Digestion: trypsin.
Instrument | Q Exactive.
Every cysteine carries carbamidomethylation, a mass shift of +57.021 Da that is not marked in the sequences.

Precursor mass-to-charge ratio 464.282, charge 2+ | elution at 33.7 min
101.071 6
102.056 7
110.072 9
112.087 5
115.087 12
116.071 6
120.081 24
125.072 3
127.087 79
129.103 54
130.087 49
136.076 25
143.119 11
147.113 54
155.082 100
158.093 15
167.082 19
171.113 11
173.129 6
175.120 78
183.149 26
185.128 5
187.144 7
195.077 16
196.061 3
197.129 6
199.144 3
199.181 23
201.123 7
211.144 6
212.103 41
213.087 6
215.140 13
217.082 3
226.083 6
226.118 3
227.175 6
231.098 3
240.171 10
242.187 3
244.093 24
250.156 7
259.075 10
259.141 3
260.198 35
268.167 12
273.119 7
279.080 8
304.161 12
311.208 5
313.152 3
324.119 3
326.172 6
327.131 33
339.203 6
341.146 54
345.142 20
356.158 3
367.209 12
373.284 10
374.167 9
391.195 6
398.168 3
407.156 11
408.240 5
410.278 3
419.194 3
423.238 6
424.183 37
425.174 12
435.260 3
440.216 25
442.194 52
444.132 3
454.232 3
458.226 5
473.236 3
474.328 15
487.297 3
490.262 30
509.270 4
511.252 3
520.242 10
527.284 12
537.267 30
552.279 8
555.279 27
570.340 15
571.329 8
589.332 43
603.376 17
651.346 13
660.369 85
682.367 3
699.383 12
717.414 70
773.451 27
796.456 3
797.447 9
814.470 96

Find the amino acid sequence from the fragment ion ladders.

The precursor at m/z 464.282 with charge 2+ has a neutral mass of 926.549 Da.

Reading from the C-terminal end, the y series starts at water plus a proton (19.018):
y1 147.113: +128.095 = K
y2 260.198: +113.085 = L/I
y3 373.284: +113.086 = L/I
y4 474.328: +101.044 = T
y5 603.376: +129.048 = E
y6 717.414: +114.038 = N
y7 814.470: +97.056 = P
From the last y ion to the intact peptide (MH+): 113.09 = L/I

b-ion series, N-terminus onward, starting at 1.007 (a proton):
b2 211.144: +210.137 = possibly L/I + P (order not shown)
b4 454.232: +243.088 = possibly D + Q, or E + N, or G + W (order not shown)
b5 555.279: +101.047 = T
The gap from the last b ion to the whole peptide (MH+, less water) is 354.27, which corresponds to an unassigned stretch

Result: IPNETIIK, 926.544 Da (calculated). Note that the steps do not separate L from I.

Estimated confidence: 99%
Peak assignments: y(1) (147.113), y(2) (260.198), y(3) (373.284), y(4) (474.328), y(5) (603.376), y(6) (717.414), y(7) (814.470), b(2) (211.144), b(4) (454.232), b(5) (555.279), y(1)-H2O (129.103), y(1)-NH3 (130.087), y(2)-H2O (242.187), y(7)-H2O (796.456), y(7)-NH3 (797.447), b(5)-H2O (537.267), b(6)-NH3 (651.346), a(2) (183.149), a(5) (527.284), internal NET-H2O (327.131), internal PNE (341.146), internal NET (345.142), internal PNET (442.194), internal NETI (458.226), immonium E (102.056)
Probably co-isolated: GPIAVVTDR (2+, m/z 464.27): b(2) (155.082), y(1) (175.120), b(3) (268.167), b(4) (339.203), y(3) (391.195), y(4) (490.262), y(5) (589.332), y(6) (660.369), y(7) (773.451)